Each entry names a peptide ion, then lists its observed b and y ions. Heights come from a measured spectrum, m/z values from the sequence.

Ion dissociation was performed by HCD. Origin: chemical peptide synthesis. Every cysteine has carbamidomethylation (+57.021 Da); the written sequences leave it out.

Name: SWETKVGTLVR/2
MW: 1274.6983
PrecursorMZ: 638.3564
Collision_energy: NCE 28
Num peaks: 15
175.119 28 y1
274.119 94 b2
403.161 33 b3
437.279 24 y8++
501.801 49 y9++
504.209 21 b4
545.341 86 y5
594.840 21 y10++
632.304 7 b5
644.409 100 y6
731.372 32 b6
772.504 56 y7
873.552 87 y8
1002.594 74 y9
1101.594 6 b10

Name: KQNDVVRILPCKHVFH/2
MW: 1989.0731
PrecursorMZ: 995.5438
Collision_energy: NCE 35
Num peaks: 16
156.077 100 y1
303.145 85 y2
402.214 33 y3
486.231 9 b4
539.273 20 y4
726.411 13 b12++
752.932 4 y12++
794.941 13 b13++
840.469 12 b7
844.475 74 b14++
918.009 53 b15++
924.451 22 y7
953.553 13 b8
1066.637 50 b9
1323.720 6 b11
1451.815 17 b12

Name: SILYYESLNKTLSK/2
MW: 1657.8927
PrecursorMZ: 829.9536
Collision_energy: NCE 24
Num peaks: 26
147.113 11 y1
201.123 36 b2
234.145 25 y2
314.207 52 b3
347.229 9 y3
448.277 14 y4
477.271 20 b4
576.372 5 y5
591.822 12 y10++
640.334 7 b5
656.843 2 b11++
673.354 52 y11++
690.414 15 y6
729.896 100 y12++
769.377 5 b6
786.438 5 y13++
803.499 9 y7
890.531 35 y8
969.493 2 b8
1019.573 37 y9
1182.636 62 y10
1312.678 7 b11
1345.700 34 y11
1425.762 9 b12
1458.784 12 y12
1512.794 5 b13

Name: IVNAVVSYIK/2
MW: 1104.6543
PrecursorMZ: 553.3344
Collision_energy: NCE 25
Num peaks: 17
147.113 2 y1
213.160 33 b2
260.197 1 y2
327.203 10 b3
398.240 8 b4
423.260 2 y3
447.258 3 y8++
496.792 3 y9++
497.308 3 b5
510.292 7 y4
596.377 1 b6
609.361 18 y5
708.429 19 y6
779.466 15 y7
846.472 1 b8
893.509 100 y8
992.578 12 y9